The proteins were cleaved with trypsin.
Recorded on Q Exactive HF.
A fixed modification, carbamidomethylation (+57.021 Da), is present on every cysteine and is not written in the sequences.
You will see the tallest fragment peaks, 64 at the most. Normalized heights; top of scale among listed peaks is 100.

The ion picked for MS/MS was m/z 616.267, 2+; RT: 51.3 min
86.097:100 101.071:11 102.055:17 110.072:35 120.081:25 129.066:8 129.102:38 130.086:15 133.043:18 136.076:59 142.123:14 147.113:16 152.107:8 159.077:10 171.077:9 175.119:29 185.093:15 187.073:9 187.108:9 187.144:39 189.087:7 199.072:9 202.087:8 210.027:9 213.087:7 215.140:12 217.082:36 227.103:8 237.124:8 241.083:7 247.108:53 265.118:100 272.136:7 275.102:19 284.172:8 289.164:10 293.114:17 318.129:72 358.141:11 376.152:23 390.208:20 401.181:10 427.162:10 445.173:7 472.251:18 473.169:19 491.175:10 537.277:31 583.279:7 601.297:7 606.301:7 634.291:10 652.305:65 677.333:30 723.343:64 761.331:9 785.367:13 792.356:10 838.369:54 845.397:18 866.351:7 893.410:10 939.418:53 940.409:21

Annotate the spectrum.
175.119 [y1]; 289.164 [y2]; 390.208 [y3]; 537.277 [y4]; 652.305 [y5]; 723.343 [y6]; 838.369 [y7]; 939.418 [y8]; 293.114 [b2]; 272.136 [y2-NH3]; 634.291 [y5-H2O]; 275.102 [b2-H2O]; 376.152 [b3-H2O]; 491.175 [b4-H2O]; 102.055 [a1]; 265.118 [a2]; 159.077 [int(DA-CO)]; 187.073 [int(DA)]; 189.087 [int(TD-CO)]; 199.072 [int(TD-H2O)]; 217.082 [int(TD)]; 120.081 [imm(F)]; 136.076 [imm(Y)]

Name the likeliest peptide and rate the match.
EYTDAS(fo)FTNR
Estimated probability: 0.90
Other contenders: -